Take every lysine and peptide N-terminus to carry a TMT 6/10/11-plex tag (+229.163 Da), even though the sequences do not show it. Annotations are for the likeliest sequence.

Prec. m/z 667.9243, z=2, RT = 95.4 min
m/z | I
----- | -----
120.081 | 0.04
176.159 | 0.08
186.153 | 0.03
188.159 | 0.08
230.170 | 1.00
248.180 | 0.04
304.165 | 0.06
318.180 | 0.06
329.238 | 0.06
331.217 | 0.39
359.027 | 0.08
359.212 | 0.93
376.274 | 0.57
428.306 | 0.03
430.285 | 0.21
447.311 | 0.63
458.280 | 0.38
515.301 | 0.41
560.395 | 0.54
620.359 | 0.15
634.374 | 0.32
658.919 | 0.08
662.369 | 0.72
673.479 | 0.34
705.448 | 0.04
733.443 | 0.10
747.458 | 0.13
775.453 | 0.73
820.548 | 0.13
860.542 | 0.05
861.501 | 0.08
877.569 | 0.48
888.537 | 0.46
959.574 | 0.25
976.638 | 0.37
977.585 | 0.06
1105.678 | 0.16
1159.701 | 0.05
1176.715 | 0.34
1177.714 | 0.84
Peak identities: F immonium (120.081) | intact tag (230.170) | internal VGF (304.165) | internal GFL (318.180) | a1 (331.217) | b1 (359.212) | y1 (376.274) | a2 (430.285) | y2 (447.311) | b2 (458.280) | b3 (515.301) | y3 (560.395) | a4 (634.374) | prec-H2O²⁺ (658.919) | b4 (662.369) | y4 (673.479) | a5 (747.458) | b5 (775.453) | y5 (820.548) | y6-NH3 (860.542) | y6 (877.569) | b6 (888.537) | b7 (959.574) | y7 (976.638)
Candidate: EVGFLLAK (confident)
PTMs: only the fixed ones; Elemental formula: C58[13C]8H109N11[15N]2O15; Error: -2.6 ppm; Precursor neutral mass: 1333.834 Da

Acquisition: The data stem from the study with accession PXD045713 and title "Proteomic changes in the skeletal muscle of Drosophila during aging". Biological source: Drosophila melanogaster. Sample details: run type: fraction series; strain: w1118; material: thorax (skeletal muscle), male; mixed conditions: age 1 week and 8 weeks; fraction: 5. Enzymatic digestion was performed using trypsin. Setup: Orbitrap Fusion, HCD.